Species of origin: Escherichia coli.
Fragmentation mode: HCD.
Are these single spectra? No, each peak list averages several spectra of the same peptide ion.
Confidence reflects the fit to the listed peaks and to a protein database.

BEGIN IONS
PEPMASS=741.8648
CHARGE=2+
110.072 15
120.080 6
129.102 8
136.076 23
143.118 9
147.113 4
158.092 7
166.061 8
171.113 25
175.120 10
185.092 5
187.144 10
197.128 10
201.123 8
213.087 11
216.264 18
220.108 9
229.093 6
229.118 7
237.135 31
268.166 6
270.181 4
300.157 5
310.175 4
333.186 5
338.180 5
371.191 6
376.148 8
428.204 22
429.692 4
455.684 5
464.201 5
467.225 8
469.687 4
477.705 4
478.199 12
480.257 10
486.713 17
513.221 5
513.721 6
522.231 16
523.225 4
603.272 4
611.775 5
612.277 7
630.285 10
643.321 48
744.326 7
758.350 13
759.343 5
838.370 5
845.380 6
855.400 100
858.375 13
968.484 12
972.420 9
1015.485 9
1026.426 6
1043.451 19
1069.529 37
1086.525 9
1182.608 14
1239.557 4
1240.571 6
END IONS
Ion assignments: y1 +R = 175.12, y3 +TG = 333.19, y4 +F = 480.26, y5 +Y = 643.32, y6 +D = 758.35, y7 +P = 855.40, y7(2+) = 428.20, y8 +L = 968.48, y9 +T = 1069.53, y10 +L = 1182.61, y1-17 = 158.09, y7-17 = 838.37, PD-28 internal = 185.09, PD internal = 213.09, N[Deamidated]AL internal = 300.16, PDY internal = 376.15, PDYF internal = 523.23, immonium F = 120.08, immonium Y = 136.08, y6 iso1 = 759.34
Best candidate: NN[Deamidated]ALTLPDYFTGR, 55%; or N[Deamidated]NALTLPDYFTGR, 40%
These differ only in where the modification sits.
Source protein: Sodium/proline symporter (putP, P07117)
Residues: 105-117
Taxon: Escherichia coli